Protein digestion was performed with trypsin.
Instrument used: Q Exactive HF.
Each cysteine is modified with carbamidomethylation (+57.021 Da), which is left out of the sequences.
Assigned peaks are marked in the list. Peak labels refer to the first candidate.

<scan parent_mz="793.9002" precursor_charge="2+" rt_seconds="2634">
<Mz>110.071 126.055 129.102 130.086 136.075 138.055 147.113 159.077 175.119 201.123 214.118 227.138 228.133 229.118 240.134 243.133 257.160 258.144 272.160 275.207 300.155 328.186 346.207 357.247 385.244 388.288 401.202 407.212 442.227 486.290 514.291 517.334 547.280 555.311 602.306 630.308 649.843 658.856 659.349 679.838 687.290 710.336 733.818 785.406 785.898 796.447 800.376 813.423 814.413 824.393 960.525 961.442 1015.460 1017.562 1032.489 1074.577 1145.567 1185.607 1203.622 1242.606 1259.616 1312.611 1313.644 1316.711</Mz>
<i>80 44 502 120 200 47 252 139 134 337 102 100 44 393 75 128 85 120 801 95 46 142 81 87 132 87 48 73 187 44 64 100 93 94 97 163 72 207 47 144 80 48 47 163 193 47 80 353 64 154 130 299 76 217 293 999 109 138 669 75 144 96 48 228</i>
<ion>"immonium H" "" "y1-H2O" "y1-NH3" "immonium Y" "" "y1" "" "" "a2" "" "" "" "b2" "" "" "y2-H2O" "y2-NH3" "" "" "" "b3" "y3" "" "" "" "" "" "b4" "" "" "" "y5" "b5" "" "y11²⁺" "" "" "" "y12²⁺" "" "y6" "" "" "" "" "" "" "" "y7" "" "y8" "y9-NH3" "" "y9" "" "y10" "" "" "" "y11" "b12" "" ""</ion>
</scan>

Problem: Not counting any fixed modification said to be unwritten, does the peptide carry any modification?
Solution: Nope.

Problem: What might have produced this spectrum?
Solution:
- DIVNLAHNYSNAQK	0.99
Likely also present: TGLLEGGGSAEVELKK (2+, m/z 794.44): 159.077 b2 | 272.160 b3 | 275.207 y2 | 385.244 b4 | 388.288 y3 | 517.334 y4 | 960.525 y9 | 1074.577 y11 | 1203.622 y12 | 1313.644 b14